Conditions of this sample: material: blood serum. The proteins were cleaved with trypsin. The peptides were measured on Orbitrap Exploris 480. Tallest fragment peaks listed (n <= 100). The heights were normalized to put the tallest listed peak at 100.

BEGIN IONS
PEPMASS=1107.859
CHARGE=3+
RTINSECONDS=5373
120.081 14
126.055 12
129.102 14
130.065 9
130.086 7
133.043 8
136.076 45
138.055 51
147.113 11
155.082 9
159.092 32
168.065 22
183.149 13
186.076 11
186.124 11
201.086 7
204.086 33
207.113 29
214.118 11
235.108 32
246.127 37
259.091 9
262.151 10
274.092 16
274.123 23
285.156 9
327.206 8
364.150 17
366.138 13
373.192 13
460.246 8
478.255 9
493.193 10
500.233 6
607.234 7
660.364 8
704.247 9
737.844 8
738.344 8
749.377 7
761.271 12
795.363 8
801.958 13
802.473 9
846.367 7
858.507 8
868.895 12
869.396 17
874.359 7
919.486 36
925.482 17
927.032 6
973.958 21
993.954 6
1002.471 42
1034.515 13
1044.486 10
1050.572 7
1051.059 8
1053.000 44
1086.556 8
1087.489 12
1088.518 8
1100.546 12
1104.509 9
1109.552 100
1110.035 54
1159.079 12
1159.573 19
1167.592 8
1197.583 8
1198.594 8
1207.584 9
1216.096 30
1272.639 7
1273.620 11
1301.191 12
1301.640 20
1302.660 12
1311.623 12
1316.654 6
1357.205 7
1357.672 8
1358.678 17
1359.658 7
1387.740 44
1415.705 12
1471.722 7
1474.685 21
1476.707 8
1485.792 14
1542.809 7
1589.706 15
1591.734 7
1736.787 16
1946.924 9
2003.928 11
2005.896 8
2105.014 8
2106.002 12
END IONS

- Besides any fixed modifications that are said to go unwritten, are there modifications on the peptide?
  Modifications to report: none.

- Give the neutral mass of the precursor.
  From (m/z − 1.00728) × 3 we get 3320.555 Da.

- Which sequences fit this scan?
  1. YAEENNGINVLTGPIFDYNYDGLRDTTEK | almost certain, 99%

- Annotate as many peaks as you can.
  147.113 = y1 | 478.255 = y4 | 749.377 = y6 | 919.486 = y8 | 460.246 = y8^2 | 1034.515 = y9 | 1197.583 = y10 | 1311.623 = y11 | 1474.685 = y12 | 737.844 = y12^2 | 1589.706 = y13 | 795.363 = y13^2 | 1736.787 = y14 | 868.895 = y14^2 | 1946.924 = y16 | 973.958 = y16^2 | 2003.928 = y17 | 1002.471 = y17^2 | 2105.014 = y18 | 1053.000 = y18^2 | 1109.552 = y19^2 | 1159.079 = y20^2 | 1216.096 = y21^2 | 1272.639 = y22^2 | 235.108 = b2 | 364.150 = b3 | 493.193 = b4 | 607.234 = b5 | 1104.509 = b10 | 129.102 = y1-H2O | 130.086 = y1-NH3 | 993.954 = y17-NH3^2 | 1044.486 = y18-NH3^2 | 1100.546 = y19-H2O^2 | 1207.584 = y21-NH3^2 | 704.247 = b6-NH3 | 761.271 = b7-NH3 | 874.359 = b8-NH3 | 1087.489 = b10-NH3 | 207.113 = a2 | 155.082 = GP internal | 186.124 = NV-CO internal | 201.086 = AE internal | 214.118 = NV internal | 259.091 = EE internal | 285.156 = NGI internal | 327.206 = INV internal | 120.081 = imm(F) | 136.076 = imm(Y) | 738.344 = y12^2 M+1 | 869.396 = y14^2 M+1 | 1159.573 = y20^2 M+1 | 1198.594 = y10 M+1 | 2106.002 = y18 M+1

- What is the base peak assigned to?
  The m/z 1109.552 peak is y19^2, meaning the last 19 residues (LTGPIFDYNYDGLRDTTEK), charge 2+.

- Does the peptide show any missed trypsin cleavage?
  Count: 1. Location: after R24.

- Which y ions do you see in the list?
  y1, y4, y6, y8, y9, y10, y11, y12, y13, y14, y16, y17, y18, y19, y20, y21 and y22.

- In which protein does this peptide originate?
  SMB domain-containing protein (A0A8C4NZ37), residues 802 to 830; the same sequence is also encoded elsewhere (other genes: 8).